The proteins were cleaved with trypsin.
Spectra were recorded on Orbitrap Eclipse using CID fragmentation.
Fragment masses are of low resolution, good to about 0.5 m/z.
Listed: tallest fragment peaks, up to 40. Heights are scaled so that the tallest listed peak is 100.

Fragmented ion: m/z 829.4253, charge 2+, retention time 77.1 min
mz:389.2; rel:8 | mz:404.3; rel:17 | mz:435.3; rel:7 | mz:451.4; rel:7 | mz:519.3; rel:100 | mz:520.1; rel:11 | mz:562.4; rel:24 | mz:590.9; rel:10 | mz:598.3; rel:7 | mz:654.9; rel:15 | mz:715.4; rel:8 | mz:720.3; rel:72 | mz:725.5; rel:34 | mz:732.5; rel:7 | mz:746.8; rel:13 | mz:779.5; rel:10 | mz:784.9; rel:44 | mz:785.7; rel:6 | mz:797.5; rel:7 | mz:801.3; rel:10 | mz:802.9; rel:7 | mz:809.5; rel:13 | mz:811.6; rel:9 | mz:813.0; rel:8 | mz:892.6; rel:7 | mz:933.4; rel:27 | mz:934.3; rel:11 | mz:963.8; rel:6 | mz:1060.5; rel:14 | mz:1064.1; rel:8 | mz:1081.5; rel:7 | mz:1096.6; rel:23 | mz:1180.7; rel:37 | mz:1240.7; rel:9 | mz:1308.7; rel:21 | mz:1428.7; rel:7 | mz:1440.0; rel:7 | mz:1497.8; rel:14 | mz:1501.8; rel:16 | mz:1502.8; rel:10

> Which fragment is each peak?
m/z 435.3: a2
m/z 562.4: b3
m/z 725.5: b4
m/z 933.4: y9
m/z 934.3: y9 isotope
m/z 1081.5: b8
m/z 1096.6: y10
m/z 1180.7: b9
m/z 1308.7: b10
m/z 1440.0: b11

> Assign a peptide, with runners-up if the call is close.
(tmtpro)-SAVYPTSAVQMEA
P(correct): 99%

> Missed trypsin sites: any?
The peptide contains none.

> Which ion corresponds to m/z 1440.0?
At m/z 1440.0 the ion is b11, which denotes the first 11 residues (SAVYPTSAVQM), charge 1+.